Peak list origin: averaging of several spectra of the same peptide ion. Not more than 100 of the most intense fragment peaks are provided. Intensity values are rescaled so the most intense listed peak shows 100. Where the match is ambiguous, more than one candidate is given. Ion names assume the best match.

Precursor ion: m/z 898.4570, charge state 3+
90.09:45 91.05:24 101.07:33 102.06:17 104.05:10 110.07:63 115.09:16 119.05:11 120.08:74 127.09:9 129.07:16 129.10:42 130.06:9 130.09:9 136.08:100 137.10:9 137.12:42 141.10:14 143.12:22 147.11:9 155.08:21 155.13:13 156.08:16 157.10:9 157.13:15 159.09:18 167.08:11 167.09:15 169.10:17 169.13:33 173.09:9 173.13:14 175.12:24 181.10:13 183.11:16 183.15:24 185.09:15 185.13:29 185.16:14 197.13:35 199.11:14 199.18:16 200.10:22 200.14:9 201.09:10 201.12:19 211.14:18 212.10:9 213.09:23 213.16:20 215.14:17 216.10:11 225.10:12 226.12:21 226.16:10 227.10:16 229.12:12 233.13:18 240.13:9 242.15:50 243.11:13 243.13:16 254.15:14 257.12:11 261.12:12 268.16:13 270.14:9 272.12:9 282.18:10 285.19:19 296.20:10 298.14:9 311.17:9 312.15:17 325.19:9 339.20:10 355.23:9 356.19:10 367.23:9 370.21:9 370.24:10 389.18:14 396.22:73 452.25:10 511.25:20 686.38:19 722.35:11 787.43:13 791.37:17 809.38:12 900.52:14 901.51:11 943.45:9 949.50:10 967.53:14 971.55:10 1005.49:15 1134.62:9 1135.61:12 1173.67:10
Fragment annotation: 102.06 = immonium E | 104.05 = immonium M | 110.07 = immonium H | 143.12 = a(2) | 242.15 = b(3) | 243.11 = y(5)-NH3(2+) | 967.53 = b(12)
Rank 1: IGAAIGSGIGGLGLIEENHTSLMN(deam)GGPR(cit)
Confidence: tentative, 50%
Other possibilities: IGAAIGSGIGGLGLIEEN(deam)HTSLMNGGPR(cit) [speculative, 5%]

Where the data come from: Species: Escherichia coli. The experiment used HCD for fragmentation.